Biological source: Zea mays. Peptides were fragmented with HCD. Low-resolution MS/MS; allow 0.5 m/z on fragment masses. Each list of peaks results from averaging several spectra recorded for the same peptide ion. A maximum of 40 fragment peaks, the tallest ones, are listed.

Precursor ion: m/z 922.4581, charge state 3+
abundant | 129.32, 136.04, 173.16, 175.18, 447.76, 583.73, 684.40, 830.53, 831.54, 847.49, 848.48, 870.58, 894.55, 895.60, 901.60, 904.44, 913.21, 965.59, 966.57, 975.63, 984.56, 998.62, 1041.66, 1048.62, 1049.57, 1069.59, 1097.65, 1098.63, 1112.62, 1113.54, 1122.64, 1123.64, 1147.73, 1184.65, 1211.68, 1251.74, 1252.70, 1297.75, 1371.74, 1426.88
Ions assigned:
ion	m/z
y_1	175.18
y_5	684.40
y_7	894.55
y_7 2+	447.76
y_8	965.59
y_9	1112.62
y_10	1211.68
b_7	870.58
b_8	998.62
b_9	1097.65
b_10	1184.65
b_11	1297.75
b_12	1426.88
b_18 2+	1041.66
a_9	1069.59
y_7 13C	895.60
y_8 13C	966.57
b_9 13C	1098.63
y_9 13C	1113.54
Interpretation: LDLRDEQQVSLEQVM(+15.99)APIM(+15.99)QSFR
How sure: 99%
PTMs: oxidation on M15 and oxidation on M19 | Chemical formula: C117H193N33O40S2 | Monoisotopic mass: 2764.3524 Da | Explained intensity: 47%